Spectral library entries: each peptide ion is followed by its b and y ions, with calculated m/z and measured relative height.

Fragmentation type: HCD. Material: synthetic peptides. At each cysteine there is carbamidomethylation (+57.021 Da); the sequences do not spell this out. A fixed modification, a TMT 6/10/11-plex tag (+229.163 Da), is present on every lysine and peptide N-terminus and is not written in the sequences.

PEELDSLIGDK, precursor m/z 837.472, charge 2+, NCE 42
327.22	2	b1
376.28	100	y1
456.27	39	b2
491.30	9	y2
548.32	30	y3
585.31	37	b3
661.41	12	y4
698.39	9	b4
774.49	4	y5
813.42	42	b5
861.52	10	y6
900.45	23	b6
976.55	3	y7
1013.54	8	b7
1089.64	2	y8
1126.62	3	b8
1298.67	3	b10

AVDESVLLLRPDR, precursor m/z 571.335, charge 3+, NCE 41
175.12	100	y1
290.15	1	y2
301.21	22	b1
328.70	3	y5++
385.24	2	y6++
387.20	25	y3
400.28	12	b2
441.78	6	y7++
491.31	2	y8++
515.30	38	b3
534.83	7	y9++
543.30	2	y4
599.35	20	y10++
644.35	31	b4
663.40	4	b10++
706.40	8	y12++
731.38	53	b5
769.44	22	b12++
830.45	29	b6
943.53	13	b7
1056.61	3	b8

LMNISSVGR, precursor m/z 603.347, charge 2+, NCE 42
175.12	100	y1
232.14	21	y2
331.21	10	y3
343.25	98	b1
418.24	13	y4
474.29	30	b2
588.34	78	b3
701.42	21	b4
732.40	12	y7
788.45	14	b5
863.44	27	y8
875.49	13	b6
974.55	2	b7

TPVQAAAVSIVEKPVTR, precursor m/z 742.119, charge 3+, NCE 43
175.12	36	y1
276.17	8	y2
331.22	100	b1
375.24	2	y3
415.28	26	y5++
428.27	6	b2
472.29	50	y4
479.80	4	y6++
527.34	69	b3
529.33	11	y7++
585.87	6	y8++
629.39	14	y9++
655.40	55	b4
678.92	7	y10++
714.44	6	y11++
726.43	38	b5
749.96	5	y12++
785.48	6	y13++
797.47	31	b6
829.55	31	y5
849.51	5	y14++
868.51	33	b7
877.03	2	b13++
899.04	1	y15++
947.57	7	y16++
958.59	21	y6
967.58	10	b8
1054.61	8	b9
1057.66	31	y7
1170.74	14	y8
1257.77	43	y9
1266.76	2	b11
1356.84	16	y10
1395.80	2	b12
1427.88	16	y11
1498.92	10	y12
1569.95	8	y13
1698.01	2	y14